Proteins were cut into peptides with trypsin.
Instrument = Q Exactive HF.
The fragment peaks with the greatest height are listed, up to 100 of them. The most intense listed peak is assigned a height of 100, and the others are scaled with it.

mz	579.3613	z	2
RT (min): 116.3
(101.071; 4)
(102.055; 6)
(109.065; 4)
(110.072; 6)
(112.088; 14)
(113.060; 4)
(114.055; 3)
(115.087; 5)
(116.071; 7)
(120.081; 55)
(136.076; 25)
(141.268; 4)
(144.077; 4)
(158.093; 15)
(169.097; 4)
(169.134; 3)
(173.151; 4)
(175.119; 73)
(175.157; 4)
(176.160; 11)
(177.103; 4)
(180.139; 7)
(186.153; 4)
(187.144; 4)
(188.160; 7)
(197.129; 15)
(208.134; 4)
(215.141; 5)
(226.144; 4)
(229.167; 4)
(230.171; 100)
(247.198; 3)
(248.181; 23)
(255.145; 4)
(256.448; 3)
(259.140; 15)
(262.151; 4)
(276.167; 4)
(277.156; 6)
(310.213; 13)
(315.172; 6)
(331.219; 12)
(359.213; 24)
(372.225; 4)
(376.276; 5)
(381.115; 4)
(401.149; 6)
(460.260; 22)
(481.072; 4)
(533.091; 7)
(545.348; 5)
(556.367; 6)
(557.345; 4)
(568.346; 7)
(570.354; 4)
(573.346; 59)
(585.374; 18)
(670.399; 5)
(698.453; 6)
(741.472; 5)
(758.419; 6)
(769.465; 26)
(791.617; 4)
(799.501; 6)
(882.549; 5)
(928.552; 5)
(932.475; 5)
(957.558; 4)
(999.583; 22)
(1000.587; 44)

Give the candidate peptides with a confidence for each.
[+229.1629]-ETLPVLTR 99%

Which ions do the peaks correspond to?
102.055: imm E, 112.088: imm R-NH3, 158.093: y1-NH3, 175.119: y1, 230.171: tag ion, 259.140: y2-NH3, 276.167: y2, 310.213: int LPV, 331.219: a1, 359.213: b1, 372.225: y3-NH3, 460.260: b2, 545.348: a3, 568.346: y5-NH3, 570.354: p-H2O++, 573.346: b3, 585.374: y5, 670.399: b4, 698.453: y6, 741.472: a5, 769.465: b5, 799.501: y7, 882.549: b6

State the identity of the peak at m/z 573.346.
The peak at m/z 573.346 is b3: the first 3 residues (ETL), charge 1+.

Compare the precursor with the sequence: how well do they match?
Theoretical m/z 579.3582; mass error +5.3 ppm.

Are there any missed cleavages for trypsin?
Zero missed sites.

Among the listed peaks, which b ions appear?
b1, b2, b3, b4, b5 and b6.